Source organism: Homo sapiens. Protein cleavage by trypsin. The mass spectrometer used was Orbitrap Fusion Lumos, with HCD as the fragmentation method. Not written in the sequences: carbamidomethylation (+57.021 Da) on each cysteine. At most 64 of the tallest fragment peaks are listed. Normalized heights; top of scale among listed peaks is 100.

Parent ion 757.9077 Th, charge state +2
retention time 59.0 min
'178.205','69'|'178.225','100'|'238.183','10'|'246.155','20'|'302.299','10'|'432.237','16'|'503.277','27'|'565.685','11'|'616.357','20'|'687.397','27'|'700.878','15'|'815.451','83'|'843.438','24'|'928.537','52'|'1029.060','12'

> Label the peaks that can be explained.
{"246.155": "y2", "432.237": "y3", "503.277": "y4", "616.357": "y5", "687.397": "y6", "815.451": "y7", "928.537": "y8"}

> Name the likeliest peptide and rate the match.
GTEGK[+114.0429]IQAIAWAR
Confidence: 0.99

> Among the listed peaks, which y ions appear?
y2, y3, y4, y5, y6, y7 and y8.

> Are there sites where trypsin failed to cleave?
No, none.

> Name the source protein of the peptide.
CTP synthase 1 (CTPS1, P17812), residues 377 to 389.

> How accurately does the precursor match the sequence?
The calculated m/z is 757.9073, so the error is +0.5 ppm.